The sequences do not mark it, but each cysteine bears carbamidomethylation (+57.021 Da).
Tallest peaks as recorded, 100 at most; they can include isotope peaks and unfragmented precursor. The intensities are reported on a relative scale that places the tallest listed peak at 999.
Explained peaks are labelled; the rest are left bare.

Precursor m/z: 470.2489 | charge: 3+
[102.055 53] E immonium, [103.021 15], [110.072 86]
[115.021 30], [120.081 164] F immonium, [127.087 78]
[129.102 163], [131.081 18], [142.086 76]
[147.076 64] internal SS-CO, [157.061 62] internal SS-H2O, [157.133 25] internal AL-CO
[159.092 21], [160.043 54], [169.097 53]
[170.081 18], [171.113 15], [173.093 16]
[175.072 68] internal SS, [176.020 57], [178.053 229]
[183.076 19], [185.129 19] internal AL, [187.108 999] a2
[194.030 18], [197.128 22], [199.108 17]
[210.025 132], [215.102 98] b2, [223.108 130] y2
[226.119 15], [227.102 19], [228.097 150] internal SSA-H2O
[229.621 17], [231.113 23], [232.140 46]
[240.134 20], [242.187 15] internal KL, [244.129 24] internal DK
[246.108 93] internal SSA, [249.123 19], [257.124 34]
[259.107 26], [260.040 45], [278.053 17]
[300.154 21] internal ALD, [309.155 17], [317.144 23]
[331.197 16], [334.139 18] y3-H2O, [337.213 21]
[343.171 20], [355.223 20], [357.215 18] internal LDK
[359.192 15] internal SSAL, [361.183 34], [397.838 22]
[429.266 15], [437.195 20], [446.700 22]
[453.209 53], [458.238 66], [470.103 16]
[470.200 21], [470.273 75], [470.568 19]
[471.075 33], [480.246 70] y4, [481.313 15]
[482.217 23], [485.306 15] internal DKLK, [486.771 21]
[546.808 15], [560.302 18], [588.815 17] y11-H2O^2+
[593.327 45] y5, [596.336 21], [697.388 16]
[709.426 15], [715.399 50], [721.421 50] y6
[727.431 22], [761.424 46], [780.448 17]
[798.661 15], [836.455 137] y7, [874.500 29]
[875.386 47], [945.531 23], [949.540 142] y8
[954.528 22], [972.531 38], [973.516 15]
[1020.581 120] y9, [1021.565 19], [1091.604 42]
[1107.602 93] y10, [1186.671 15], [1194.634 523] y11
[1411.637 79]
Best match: DVSSALDKLKEFG
Conf.: 99%
PTMs: none
Chemical formula: C62H101N15O22
Calculated mass: 1407.7246 Da
Precursor error: +0.2 ppm
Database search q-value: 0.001
Protein: Apolipoprotein C-I (APOC1, P02654)
Position in protein: 29-41
Species: Homo sapiens
Neutral mass: 1407.725 Da
Residues whose order the peaks leave open: D1-V2, K10-E11, F12-G13

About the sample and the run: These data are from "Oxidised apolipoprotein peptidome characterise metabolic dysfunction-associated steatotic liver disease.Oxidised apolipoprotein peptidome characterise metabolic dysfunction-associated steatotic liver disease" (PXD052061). Sample species: Homo sapiens. Protease digestion: not performed. Spectra from Q Exactive.